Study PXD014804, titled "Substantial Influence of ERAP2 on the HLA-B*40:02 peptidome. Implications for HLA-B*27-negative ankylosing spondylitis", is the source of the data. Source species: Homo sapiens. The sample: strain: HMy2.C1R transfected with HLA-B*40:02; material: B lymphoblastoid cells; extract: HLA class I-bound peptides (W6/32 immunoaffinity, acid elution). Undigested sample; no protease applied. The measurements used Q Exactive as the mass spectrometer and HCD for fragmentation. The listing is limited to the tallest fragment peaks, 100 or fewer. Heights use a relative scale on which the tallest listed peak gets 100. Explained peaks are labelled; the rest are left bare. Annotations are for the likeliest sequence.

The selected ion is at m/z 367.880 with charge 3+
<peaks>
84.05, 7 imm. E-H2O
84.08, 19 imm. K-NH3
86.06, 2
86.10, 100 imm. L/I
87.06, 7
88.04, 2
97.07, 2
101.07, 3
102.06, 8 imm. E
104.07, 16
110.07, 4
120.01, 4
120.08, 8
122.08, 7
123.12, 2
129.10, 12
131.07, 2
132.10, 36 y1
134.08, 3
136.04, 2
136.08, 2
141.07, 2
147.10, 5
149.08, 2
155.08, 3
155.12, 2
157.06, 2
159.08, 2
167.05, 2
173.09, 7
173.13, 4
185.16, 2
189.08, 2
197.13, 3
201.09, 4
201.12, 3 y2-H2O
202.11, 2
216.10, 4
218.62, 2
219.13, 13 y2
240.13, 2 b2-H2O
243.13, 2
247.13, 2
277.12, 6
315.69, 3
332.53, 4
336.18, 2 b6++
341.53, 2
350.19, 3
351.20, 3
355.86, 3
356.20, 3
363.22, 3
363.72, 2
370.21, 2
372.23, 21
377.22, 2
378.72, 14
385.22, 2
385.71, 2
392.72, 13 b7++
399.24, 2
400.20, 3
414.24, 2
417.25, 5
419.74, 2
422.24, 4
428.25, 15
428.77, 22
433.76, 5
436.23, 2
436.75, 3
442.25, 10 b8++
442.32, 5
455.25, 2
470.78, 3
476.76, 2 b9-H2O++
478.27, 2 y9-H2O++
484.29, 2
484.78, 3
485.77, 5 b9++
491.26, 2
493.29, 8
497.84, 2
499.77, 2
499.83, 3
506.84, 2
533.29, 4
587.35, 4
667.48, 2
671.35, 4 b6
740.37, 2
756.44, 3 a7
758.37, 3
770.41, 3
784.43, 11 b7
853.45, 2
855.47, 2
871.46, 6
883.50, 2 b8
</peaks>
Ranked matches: {"KEREGALVSL": "99%"}
Modified residues: none
Chemical formula: C47H84N14O16
Monoisotopic mass: 1100.6190 Da
Bonds covered: 4 of 9
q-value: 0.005
From protein: Transmembrane and coiled-coil domain-containing protein 6 (TMCO6, Q96DC7)
Taxon: Homo sapiens